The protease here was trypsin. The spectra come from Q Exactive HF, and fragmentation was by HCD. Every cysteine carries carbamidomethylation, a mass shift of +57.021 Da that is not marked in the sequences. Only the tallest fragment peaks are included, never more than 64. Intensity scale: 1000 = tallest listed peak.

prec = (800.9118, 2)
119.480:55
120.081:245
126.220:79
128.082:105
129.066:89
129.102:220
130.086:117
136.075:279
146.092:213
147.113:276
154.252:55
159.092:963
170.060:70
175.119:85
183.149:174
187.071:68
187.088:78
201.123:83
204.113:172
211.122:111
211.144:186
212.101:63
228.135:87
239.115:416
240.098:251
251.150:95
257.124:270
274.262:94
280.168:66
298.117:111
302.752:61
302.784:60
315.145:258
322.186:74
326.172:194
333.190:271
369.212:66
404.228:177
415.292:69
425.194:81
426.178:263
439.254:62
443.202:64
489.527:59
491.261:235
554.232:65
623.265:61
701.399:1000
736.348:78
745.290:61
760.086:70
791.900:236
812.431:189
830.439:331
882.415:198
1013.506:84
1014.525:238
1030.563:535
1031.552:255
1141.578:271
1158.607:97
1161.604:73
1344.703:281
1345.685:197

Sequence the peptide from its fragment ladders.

The uncharged mass of the precursor at m/z 800.9118 (2+) is 1599.809 Da.

Series: y; read from: C-terminus; start: water plus a proton (19.018):
y1 147.113: +128.095 = K
y2 333.190: +186.077 = W
y3 404.228: +71.038 = A
y4 491.261: +87.033 = S
y6 701.399: +210.138 = a gap that could be L/I + P
y7 830.439: +129.040 = E
y9 1030.563: +200.124 = a gap that could be L/I + S, or T + V
y10 1158.607: +128.044 = Q
y11 1344.703: +186.096 = W
What remains between the final y ion and the whole peptide (MH+)? 256.11 = perhaps Q + Q

The b ions, taken from the N-terminus, build up from a proton (1.007):
b2 257.124: +256.117 = perhaps Q + Q
b3 443.202: +186.078 = W

Result: <256.117>WQ<200.124>E<210.138>SAWK, incomplete where a mass is shown.

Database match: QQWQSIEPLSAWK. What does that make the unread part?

- QQ: calculated 256.117, observed 256.117
- SI: calculated 200.116, observed 200.124
- PL: calculated 210.137, observed 210.138
Total: 1599.805 Da calculated, 1599.809 Da from the precursor.

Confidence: 99%
What each peak is: y1 at 147.11, y2 at 333.19, y3 at 404.23, y4 at 491.26, y6 at 701.40, y7 at 830.44, y9 at 1030.56, y10 at 1158.61, y11 at 1344.70, b2 at 257.12, b3 at 443.20, y1-H2O at 129.10, y1-NH3 at 130.09, y7-H2O at 812.43, y10-NH3 at 1141.58, b2-H2O at 239.12, b2-NH3 at 240.10, b3-H2O at 425.19, b3-NH3 at 426.18, b4-NH3 at 554.23, b7-H2O at 882.42, parent-H2O²⁺ at 791.90, int(PL-CO) at 183.15, int(SI) at 201.12, int(PL) at 211.14, int(QW) at 315.15, int(PLSA) at 369.21, imm W at 159.09